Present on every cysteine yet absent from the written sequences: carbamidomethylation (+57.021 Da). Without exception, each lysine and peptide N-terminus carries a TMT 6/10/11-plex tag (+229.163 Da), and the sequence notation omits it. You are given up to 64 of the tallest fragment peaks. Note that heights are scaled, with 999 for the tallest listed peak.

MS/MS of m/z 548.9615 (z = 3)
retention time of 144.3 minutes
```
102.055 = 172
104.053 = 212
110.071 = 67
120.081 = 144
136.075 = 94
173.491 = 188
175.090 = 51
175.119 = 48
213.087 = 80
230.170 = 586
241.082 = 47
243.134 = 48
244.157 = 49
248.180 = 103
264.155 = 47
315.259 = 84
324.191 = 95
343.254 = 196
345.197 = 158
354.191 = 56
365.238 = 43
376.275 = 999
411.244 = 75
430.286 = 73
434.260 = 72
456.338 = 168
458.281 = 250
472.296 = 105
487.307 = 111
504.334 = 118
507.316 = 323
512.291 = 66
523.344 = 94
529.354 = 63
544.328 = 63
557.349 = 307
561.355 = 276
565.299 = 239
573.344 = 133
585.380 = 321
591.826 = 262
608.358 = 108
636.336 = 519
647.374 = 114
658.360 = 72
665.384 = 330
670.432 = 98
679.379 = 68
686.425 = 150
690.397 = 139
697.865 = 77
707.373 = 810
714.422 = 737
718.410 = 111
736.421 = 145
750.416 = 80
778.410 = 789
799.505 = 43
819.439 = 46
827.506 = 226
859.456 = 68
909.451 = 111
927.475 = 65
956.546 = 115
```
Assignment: FGMAAAMAGTMK
How sure: 99%
Lower-ranked matches: n/a
Molecular formula: C66[13C]8H123N15[15N]2O18S3
Mass error: +1.4 ppm
Protein: Very long-chain specific acyl-CoA dehydrogenase, mitochondrial (ACADVL, A0A0B8RTA8)
Protein positions: 339-350
Taxon: Sus scrofa
Neutral mass: 1643.863 Da
Identified fragments: 104.053 -> immonium M; 120.081 -> immonium F; 230.170 -> intact tag; 324.191 -> y4-H2O^2; 376.275 -> y1; 434.260 -> b2; 507.316 -> y2; 565.299 -> b3; 608.358 -> y3; 636.336 -> b4; 647.374 -> y4-H2O; 665.384 -> y4; 679.379 -> a5; 707.373 -> b5; 718.410 -> y5-H2O; 736.421 -> y5; 750.416 -> a6; 778.410 -> b6; 909.451 -> b7

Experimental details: Taxonomy: Sus scrofa domesticus. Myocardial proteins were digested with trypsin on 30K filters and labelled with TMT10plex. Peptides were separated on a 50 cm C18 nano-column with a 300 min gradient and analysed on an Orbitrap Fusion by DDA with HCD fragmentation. Sample details: strain: Large White; material: myocardial tissue. Digestion of the proteins employed trypsin. Setup: Orbitrap Fusion, HCD.